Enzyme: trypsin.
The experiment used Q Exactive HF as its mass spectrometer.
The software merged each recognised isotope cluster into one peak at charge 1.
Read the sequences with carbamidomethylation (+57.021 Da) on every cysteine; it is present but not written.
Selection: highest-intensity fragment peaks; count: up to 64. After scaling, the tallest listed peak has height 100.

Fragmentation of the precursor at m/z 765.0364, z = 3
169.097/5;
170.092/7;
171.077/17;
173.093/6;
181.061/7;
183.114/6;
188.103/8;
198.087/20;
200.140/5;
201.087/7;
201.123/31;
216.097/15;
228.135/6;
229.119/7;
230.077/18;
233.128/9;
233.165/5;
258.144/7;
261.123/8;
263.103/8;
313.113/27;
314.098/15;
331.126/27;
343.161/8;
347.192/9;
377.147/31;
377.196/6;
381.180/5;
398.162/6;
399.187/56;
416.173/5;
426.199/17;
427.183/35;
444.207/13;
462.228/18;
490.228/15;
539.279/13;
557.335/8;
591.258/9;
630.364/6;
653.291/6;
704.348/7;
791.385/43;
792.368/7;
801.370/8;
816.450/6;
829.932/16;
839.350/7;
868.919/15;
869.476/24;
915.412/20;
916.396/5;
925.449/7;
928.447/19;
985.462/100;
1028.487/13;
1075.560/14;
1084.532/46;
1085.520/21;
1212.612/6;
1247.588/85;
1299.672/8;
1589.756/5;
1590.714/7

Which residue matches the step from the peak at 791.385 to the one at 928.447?
For a gap of 137.062, the match is histidine (H), with residue mass 137.059.

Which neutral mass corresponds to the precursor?
2292.087 Da, where the mass equals 3 times (m/z − 1.00728).

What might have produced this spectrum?
QSDILFDNIYVGHSIEDAEK (very high)

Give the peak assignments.
347.192 = y3, 462.228 = y4, 591.258 = y5, 791.385 = y7, 928.447 = y8, 985.462 = y9, 1084.532 = y10, 1247.588 = y11, 868.919 = y15^2+, 925.449 = y16^2+, 216.097 = b2, 331.126 = b3, 444.207 = b4, 704.348 = b6, 1589.756 = b14, 258.144 = y2-18, 198.087 = b2-18, 313.113 = b3-18, 314.098 = b3-17, 426.199 = b4-18, 427.183 = b4-17, 539.279 = b5-18, 801.370 = b7-18, 915.412 = b8-18, 916.396 = b8-17, 1028.487 = b9-18, 188.103 = a2, 173.093 = int. AE-28, 183.114 = int. SI-18, 200.140 = int. NI-28, 201.087 = int. AE, 201.123 = int. SI, 228.135 = int. NI, 229.119 = int. DI, 230.077 = int. DN, 263.103 = int. FD, 343.161 = int. DNI, 377.147 = int. FDN, 490.228 = int. LFDN